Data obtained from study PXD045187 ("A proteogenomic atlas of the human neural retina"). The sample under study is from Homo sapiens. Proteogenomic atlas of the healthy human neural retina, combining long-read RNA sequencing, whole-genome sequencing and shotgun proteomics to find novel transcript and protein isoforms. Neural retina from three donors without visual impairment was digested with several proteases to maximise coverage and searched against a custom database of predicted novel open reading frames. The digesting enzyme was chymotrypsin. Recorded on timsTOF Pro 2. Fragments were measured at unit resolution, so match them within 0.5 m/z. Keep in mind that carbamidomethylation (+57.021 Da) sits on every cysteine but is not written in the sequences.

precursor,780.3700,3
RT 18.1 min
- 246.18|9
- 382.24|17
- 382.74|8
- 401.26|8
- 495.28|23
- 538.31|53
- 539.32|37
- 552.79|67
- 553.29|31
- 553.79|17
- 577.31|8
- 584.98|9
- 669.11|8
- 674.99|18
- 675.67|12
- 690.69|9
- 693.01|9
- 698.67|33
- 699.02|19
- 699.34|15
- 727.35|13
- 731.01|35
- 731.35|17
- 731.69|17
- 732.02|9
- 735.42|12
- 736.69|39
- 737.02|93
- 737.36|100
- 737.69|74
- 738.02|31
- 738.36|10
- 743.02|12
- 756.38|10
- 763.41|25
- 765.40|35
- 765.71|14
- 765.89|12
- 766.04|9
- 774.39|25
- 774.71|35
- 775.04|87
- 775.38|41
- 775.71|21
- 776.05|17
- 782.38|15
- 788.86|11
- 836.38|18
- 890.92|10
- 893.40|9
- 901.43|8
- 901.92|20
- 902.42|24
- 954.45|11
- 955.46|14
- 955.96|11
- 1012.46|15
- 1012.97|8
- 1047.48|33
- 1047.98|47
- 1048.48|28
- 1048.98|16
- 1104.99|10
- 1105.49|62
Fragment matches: y2 (246.18); y14++ (788.86); y16++ (901.43); b3 (401.26); b4 (538.31); b6 (763.41); b6++ (382.24); b8++ (495.28); b9++ (552.79); b13++ (765.40); b15++ (890.92); b16++ (954.45); b17++ (1012.46); b18++ (1047.98); b18+++ (698.67); b19++ (1104.99); b19+++ (737.02); b13-H2O++ (756.38); a6 (735.42); prec-H2O+++ (774.71)
Hits:
1. RLMHPQPEDPAKESYQDANL	0.99
Mods: none; Chemical formula: C100H155N29O34S; Matched intensity: 34%; Cleavages seen: 11 of 19; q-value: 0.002; From protein: S-arrestin (SAG, P10523)